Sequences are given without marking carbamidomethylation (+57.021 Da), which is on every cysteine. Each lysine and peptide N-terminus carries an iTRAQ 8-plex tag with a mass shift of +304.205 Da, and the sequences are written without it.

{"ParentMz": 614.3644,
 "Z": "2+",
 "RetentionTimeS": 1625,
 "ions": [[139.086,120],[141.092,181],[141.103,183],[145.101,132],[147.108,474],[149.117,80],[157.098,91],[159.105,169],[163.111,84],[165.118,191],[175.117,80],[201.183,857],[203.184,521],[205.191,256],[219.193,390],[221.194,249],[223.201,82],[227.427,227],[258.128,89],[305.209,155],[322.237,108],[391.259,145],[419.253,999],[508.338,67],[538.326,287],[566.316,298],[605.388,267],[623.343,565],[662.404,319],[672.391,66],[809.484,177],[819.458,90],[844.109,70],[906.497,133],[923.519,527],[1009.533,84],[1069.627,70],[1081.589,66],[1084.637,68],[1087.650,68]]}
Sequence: GGFGPGK (probable)
Mods: only the fixed ones
Chemical formula: C42[13C]14H90N14[15N]2O14
Precursor mass error: -7.4 ppm
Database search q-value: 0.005
Order taken from the database: G1-G2, G6-K7
Ion assignments: 305.21: tag ion, 391.26: a2, 419.25: b2, 508.34: y2, 538.33: a3, 566.32: b3, 605.39: y3, 623.34: b4, 662.40: y4, 809.48: y5

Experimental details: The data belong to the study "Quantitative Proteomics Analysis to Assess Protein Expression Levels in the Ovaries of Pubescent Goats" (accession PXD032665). This sample is of Capra hircus origin. Sample conditions: strain: Anhui white goat; material: ovary; itraq mix: prepubertal and pubertal ovaries. Proteolysis: trypsin. Mass spectrometer: Q Exactive HF.